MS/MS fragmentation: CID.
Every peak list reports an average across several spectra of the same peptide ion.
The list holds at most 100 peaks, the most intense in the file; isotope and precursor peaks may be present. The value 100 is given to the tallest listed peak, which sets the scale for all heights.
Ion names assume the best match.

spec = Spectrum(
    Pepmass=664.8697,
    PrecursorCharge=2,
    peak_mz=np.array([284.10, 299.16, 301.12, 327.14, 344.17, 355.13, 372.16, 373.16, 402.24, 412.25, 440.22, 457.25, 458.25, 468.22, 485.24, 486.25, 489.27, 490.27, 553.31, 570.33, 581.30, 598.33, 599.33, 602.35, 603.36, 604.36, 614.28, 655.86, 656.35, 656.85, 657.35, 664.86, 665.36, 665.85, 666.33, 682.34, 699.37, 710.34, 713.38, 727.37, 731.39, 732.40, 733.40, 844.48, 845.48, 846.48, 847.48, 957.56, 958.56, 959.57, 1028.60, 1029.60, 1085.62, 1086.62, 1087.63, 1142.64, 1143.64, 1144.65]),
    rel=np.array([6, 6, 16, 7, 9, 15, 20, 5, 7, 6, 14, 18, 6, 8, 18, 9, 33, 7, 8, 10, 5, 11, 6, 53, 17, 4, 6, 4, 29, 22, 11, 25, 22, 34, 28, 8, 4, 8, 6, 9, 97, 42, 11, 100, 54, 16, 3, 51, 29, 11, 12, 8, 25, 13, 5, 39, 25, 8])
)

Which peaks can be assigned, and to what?
int(GGAL) at 299.16, b3 at 301.12, a4 at 344.17, b4 at 372.16, b4 isotope at 373.16, y3 at 402.24, a5 at 457.25, a5 isotope at 458.25, b5 at 485.24, b5 isotope at 486.25, y4 at 489.27, y4 isotope at 490.27, a6 at 570.33, b6 at 598.33, b6 isotope at 599.33, y5 at 602.35, y5 isotope at 603.36, y5 2nd isotope at 604.36, parent-H2O^2 at 655.86, parent-NH3^2 at 656.35, parent-NH3^2 isotope at 656.85, parent-NH3^2 2nd isotope at 657.35, parent^2 at 664.86, parent^2 isotope at 665.36, a7 at 699.37, y6-H2O at 713.38, b7 at 727.37, y6 at 731.39, y6 isotope at 732.40, y6 2nd isotope at 733.40, y7 at 844.48, y7 isotope at 845.48, y7 2nd isotope at 846.48, y7 3rd isotope at 847.48, y8 at 957.56, y8 isotope at 958.56, y8 2nd isotope at 959.57, y9 at 1028.60, y9 isotope at 1029.60, y10 at 1085.62, y10 isotope at 1086.62, y10 2nd isotope at 1087.63, y11 at 1142.64, y11 isotope at 1143.64, y11 2nd isotope at 1144.65

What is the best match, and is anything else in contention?
WGGALLELSQVR, probability 99%

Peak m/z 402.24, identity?
m/z 402.24 is labelled y3, which refers to the last 3 residues (QVR), charge 1+.

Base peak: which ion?
The signal at m/z 844.48 is annotated y7: the last 7 residues (LELSQVR), charge 1+.

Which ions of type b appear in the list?
b3, b4, b5, b6 and b7.

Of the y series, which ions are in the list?
y3, y4, y5, y6, y7, y8, y9, y10 and y11.